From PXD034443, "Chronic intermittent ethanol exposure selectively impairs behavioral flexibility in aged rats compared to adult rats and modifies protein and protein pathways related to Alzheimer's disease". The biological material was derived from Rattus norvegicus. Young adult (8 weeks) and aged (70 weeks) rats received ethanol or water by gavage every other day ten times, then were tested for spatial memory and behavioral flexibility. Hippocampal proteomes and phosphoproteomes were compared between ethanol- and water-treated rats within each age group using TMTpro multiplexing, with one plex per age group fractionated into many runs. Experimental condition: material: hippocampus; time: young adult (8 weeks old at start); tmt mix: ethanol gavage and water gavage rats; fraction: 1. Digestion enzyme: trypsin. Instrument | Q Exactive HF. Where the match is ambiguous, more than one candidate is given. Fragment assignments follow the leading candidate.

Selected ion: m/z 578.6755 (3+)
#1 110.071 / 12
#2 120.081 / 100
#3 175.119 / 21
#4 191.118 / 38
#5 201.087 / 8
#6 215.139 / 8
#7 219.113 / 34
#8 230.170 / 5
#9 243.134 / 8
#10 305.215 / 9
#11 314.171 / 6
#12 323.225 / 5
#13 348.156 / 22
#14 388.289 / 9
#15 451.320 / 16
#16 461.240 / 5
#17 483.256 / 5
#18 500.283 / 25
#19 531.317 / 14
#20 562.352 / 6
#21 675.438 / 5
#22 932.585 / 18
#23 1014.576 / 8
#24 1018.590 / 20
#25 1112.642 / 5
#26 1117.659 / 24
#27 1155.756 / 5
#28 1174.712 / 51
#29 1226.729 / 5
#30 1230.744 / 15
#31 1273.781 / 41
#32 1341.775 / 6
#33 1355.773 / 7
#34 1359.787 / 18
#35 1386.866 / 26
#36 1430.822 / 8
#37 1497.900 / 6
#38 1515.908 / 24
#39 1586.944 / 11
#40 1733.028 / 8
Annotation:
- 175.119: y1 +R
- 500.283: y4 +PLD
- 932.585: y5 +K(tmtpro)
- 531.317: y6++ +E
- 1174.712: y7 +L
- 1273.781: y8 +V
- 1386.866: y9 +L
- 1515.908: y10 +E
- 1586.944: y11 +A
- 219.113: b2 +FA
- 348.156: b3 +E
- 461.240: b4 +L
- 483.256: y4-NH3
- 1497.900: y10-H2O
- 191.118: a2
- 201.087: int AE
- 215.139: int EL-CO
- 243.134: int EL
- 314.171: int AEL
- 562.352: int EK(tmtpro)
- 675.438: int LEK(tmtpro)
- 120.081: Imm-F
- 305.215: intact tag
Proposed peptide: FAELVLEK(tmtpro)PLDR
Reliability: 99%
Not ruled out: none
Modified residues: a TMTpro tag on K8 | Share of listed intensity explained: 73% | Cleavages seen: 9 of 11 | Measured neutral mass: 1733.005 Da